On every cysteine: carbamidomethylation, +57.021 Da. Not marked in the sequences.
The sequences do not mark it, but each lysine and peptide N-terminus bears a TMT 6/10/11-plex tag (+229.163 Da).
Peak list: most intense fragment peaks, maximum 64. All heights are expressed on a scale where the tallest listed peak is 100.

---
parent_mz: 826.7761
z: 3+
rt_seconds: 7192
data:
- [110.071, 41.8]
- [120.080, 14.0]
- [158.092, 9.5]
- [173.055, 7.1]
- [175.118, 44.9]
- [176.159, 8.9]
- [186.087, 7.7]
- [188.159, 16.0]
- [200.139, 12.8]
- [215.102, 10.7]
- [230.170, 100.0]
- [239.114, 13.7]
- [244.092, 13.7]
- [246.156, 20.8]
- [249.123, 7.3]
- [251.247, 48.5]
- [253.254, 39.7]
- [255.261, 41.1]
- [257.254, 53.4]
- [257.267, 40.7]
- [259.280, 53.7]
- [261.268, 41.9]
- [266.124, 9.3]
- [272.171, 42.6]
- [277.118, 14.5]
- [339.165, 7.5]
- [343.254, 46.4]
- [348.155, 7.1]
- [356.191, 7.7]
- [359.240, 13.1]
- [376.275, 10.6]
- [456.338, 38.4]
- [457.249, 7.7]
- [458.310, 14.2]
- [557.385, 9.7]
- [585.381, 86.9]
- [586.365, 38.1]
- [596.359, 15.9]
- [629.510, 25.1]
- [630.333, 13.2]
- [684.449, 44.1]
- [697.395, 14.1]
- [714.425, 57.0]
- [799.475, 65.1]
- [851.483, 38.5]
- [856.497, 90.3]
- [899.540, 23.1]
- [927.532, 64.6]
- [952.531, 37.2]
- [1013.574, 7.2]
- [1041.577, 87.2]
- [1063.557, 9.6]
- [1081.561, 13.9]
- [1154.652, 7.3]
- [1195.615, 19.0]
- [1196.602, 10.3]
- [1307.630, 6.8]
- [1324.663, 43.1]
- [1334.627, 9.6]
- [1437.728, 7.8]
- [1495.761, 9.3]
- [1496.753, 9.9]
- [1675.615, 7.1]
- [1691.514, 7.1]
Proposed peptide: ILEVN[Deamidated]GANIENETHQQVIAR
Certainty: near certain
Next best: none in contention
Mods: deamidation on N5
Theoretical neutral mass: 2477.3077 Da
Error: -0.5 ppm
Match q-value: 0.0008
Protein: Na(+)/H(+) exchange regulatory cofactor NHE-RF1 (MGAL_10B090183, A0A8B6EU84)
Taxon: Mytilus galloprovincialis
Order not fixed by the main ion series: N11-E12
Fragment annotation: 110.071 immonium H; 158.092 y1-NH3; 173.055 N[Deamidated]G internal; 175.118 y1; 186.087 AN internal; 215.102 VN[Deamidated] internal; 230.170 intact tag; 239.114 TH internal; 244.092 EN internal; 246.156 y2; 266.124 HQ internal; 343.254 b1; 356.191 QQV internal; 359.240 y3; 456.338 b2; 458.310 y4; 557.385 a3; 585.381 b3; 586.365 y5; 684.449 b4; 697.395 y6-NH3; 714.425 y6; 799.475 b5; 851.483 y7; 856.497 b6; 899.540 a7; 927.532 b7; 952.531 y8; 1041.577 b8; 1063.557 y9-H2O; 1154.652 b9; 1195.615 y10; 1307.630 y11-NH3; 1324.663 y11

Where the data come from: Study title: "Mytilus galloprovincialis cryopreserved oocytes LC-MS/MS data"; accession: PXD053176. The origin of the sample is Mytilus galloprovincialis. Sample conditions: material: oocytes; multiplexed conditions: seawater control, DMSO 1.5 M, ethylene glycol 1.5 M, each cryoprotectant with flash freezing or monitored slow freezing; fraction: 3. Cleavage enzyme: trypsin. The peptides were measured on LTQ Orbitrap Elite.